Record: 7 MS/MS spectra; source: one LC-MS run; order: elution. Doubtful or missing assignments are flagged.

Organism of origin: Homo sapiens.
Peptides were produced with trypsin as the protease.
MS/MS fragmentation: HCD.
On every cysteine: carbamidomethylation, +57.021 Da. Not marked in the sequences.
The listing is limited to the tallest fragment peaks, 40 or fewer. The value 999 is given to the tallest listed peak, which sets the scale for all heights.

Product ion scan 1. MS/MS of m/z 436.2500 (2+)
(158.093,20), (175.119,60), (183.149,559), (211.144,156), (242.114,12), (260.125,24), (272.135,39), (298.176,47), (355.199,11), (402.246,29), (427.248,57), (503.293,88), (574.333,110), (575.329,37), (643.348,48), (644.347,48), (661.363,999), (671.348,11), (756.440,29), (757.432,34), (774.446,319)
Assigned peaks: y1-17 = 158.093, y1 = 175.119, a2 = 183.149, b2 = 211.144, internal SAT-18 = 242.114, internal SAT = 260.125, y2-17 = 272.135, b3 = 298.176, y3 = 402.246, prec-18^2 = 427.248, y4 = 503.293, y5 = 574.333, y6-18 = 643.348, y6 = 661.363, y7-18 = 756.440, y7 = 774.446
Best candidate: PLSATLNR
Assignment confidence: 90%
Modifications: none
Calculated mass: 870.4923 Da
Precursor error: -7.9 ppm
Cleavages seen: 6 of 7
Measured neutral mass: 870.485 Da

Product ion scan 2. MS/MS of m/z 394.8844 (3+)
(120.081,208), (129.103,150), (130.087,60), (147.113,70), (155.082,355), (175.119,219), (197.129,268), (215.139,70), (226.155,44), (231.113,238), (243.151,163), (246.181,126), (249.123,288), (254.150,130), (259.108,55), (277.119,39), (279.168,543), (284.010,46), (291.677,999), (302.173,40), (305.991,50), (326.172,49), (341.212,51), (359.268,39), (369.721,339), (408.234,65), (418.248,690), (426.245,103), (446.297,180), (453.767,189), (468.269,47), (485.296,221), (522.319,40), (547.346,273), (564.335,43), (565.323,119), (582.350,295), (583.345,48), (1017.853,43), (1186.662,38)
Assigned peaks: imm(F) = 120.081, internal PG = 155.082, y1 = 175.119, internal VP = 197.129, y4^2 = 243.151, a2 = 249.123, internal PGV = 254.150, b2-18 = 259.108, b2 = 277.119, y8^3 = 279.168, y5^2 = 291.677, y6^2 = 341.212, y7^2 = 369.721, internal PPGR = 408.234, y8^2 = 418.248, y9^2 = 453.767, y4-17 = 468.269, y4 = 485.296, y5-17 = 565.323, y5 = 582.350
Best candidate: EFAPGVPPGRR
Assignment confidence: 99%
Modifications: none
Calculated mass: 1181.6305 Da
Precursor error: +0.7 ppm
Cleavages seen: 7 of 10
Measured neutral mass: 1181.631 Da

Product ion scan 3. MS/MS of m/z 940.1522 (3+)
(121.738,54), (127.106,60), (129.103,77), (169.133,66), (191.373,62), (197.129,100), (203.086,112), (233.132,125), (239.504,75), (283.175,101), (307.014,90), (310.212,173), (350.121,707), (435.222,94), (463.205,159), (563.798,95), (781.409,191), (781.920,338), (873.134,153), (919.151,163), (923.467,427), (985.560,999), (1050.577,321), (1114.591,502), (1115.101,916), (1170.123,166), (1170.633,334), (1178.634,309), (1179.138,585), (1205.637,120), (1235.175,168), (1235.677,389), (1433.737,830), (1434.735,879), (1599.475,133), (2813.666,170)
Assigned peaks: internal PV-28 = 169.133, internal PV = 197.129, b2 = 203.086, internal PGK = 283.175, internal PVI = 310.212, b3 = 350.121, b4 = 463.205, y14^2 = 781.409, y8 = 923.467, y18^2 = 985.560, y20^2 = 1114.591, y20^2 isotope = 1115.101, y21-17^2 = 1170.123, y21-17^2 isotope = 1170.633, y21^2 = 1178.634, y21^2 isotope = 1179.138, y11 = 1205.637, y22^2 = 1235.175, y22^2 isotope = 1235.677, y13 = 1433.737, y13 isotope = 1434.735
Best candidate: MAM[Oxidation]LQEEPVIVKPMPGKPNTQNPPR
Assignment confidence: 80%
Alternative assignments: M[Oxidation]AMLQEEPVIVKPMPGKPNTQNPPR - 10%
Measured neutral mass: 2817.435 Da

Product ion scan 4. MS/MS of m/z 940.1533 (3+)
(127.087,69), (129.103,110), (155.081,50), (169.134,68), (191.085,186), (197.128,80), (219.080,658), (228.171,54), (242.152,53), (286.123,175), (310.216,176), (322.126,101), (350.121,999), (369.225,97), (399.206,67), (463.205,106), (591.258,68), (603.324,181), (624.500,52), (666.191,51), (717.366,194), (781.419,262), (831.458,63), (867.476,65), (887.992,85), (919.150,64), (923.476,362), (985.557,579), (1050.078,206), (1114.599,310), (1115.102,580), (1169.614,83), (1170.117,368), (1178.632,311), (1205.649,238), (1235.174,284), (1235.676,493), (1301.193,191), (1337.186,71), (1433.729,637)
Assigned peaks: b2-64 = 155.081, internal PV-28 = 169.134, a2 = 191.085, internal PV = 197.128, b2 = 219.080, internal VK = 228.171, internal LQ = 242.152, b3-64 = 286.123, internal PVI = 310.216, a3 = 322.126, b3 = 350.121, y3 = 369.225, b4-64 = 399.206, b4 = 463.205, b5 = 591.258, y11^2 = 603.324, y13^2 = 717.366, y14^2 = 781.419, y8 = 923.476, y18^2 = 985.557, y19^2 = 1050.078, y20^2 = 1114.599, y20^2 isotope = 1115.102, y21-18^2 = 1169.614, y21-17^2 = 1170.117, y21^2 = 1178.632, y11 = 1205.649, y22^2 = 1235.174, y22^2 isotope = 1235.676, y13 = 1433.729
Best candidate: M[Oxidation]AMLQEEPVIVKPMPGKPNTQNPPR
Assignment confidence: 85%
Modifications: oxidation on M1
Calculated mass: 2817.4340 Da
Precursor error: +1.5 ppm
Cleavages seen: 11 of 24
Measured neutral mass: 2817.438 Da

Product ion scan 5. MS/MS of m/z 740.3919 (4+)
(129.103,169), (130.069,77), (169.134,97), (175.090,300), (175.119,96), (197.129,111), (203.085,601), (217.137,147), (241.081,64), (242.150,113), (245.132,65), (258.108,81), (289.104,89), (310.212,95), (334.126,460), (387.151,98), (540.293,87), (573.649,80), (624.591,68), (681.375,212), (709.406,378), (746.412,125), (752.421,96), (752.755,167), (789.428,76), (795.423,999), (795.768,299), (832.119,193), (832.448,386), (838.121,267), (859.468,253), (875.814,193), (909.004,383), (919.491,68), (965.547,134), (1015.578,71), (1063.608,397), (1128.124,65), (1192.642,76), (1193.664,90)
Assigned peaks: internal PV-28 = 169.134, a2 = 175.090, y1 = 175.119, internal PV = 197.129, b2 = 203.085, internal ML-28 = 217.137, internal LQ = 242.150, internal ML = 245.132, internal QE = 258.108, internal PVI = 310.212, b3 = 334.126, internal QEE = 387.151, y9^2 = 540.293, y12^2 = 681.375, y19^3 = 709.406, y20^3 = 752.421, y20^3 isotope = 752.755, y14^2 = 795.423, y22^3 = 838.121, y15^2 = 859.468, y23^3 = 875.814, y16^2 = 909.004, y24^3 = 919.491, y17^2 = 965.547, y19^2 = 1063.608, y20^2 = 1128.124, y21^2 = 1192.642
Best candidate: MAMLQEEPVIVKPMPGKPNTQNPPRR
Assignment confidence: 99%
Modifications: none
Calculated mass: 2957.5402 Da
Precursor error: -0.6 ppm
Cleavages seen: 13 of 25
Measured neutral mass: 2957.538 Da

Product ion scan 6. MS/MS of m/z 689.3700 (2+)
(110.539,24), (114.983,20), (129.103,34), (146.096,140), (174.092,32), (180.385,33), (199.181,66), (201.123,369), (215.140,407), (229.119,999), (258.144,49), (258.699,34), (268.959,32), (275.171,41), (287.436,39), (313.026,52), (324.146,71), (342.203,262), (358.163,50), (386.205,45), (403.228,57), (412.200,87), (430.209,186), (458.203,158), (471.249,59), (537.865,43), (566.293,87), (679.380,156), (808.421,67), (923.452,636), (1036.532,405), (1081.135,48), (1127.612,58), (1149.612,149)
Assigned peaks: y1-18 = 129.103, a2 = 201.123, b2 = 229.119, y2-17 = 258.144, y2 = 275.171, b3 = 342.203, internal LN[Deamidated]E = 358.163, y3-17 = 386.205, y3 = 403.228, internal EILN[Deamidated] = 471.249, y4 = 566.293, y5 = 679.380, y6 = 808.421, y7 = 923.452, y8 = 1036.532, y9 = 1149.612
Best candidate: VEILN[Deamidated]ELYQQK
Assignment confidence: 99%
Modifications: deamidation on N5
Calculated mass: 1376.7187 Da
Precursor error: +4.9 ppm
Cleavages seen: 8 of 10
Measured neutral mass: 1376.725 Da

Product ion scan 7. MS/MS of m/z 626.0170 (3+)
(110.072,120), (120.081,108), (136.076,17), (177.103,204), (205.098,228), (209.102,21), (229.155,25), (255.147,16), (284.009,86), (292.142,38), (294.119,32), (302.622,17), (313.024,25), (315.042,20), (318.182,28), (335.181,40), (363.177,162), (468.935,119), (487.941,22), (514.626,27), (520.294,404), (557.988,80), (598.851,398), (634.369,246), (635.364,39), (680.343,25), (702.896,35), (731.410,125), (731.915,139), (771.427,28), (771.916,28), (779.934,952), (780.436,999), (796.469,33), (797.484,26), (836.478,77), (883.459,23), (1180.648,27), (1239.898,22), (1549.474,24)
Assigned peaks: imm(H) = 110.072, imm(F) = 120.081, a2 = 177.103, b2 = 205.098, internal HA = 209.102, y2-17 = 255.147, internal PGH = 292.142, b3 = 318.182, internal PGHA = 363.177, y15^3 = 520.294, y16^3 = 557.988, y11^2 = 598.851, y12^2 = 634.369, y13^2 = 702.896, y14^2 = 731.410, y14^2 isotope = 731.915, y15-17^2 = 771.427, y15^2 = 779.934, y15^2 isotope = 780.436, y8 = 796.469, y16^2 = 836.478
Best candidate: GFLPGHAPFRPLGSLGPR
Assignment confidence: 90%
Modifications: none
Calculated mass: 1875.0268 Da
Precursor error: +1.3 ppm
Cleavages seen: 7 of 17
Measured neutral mass: 1875.029 Da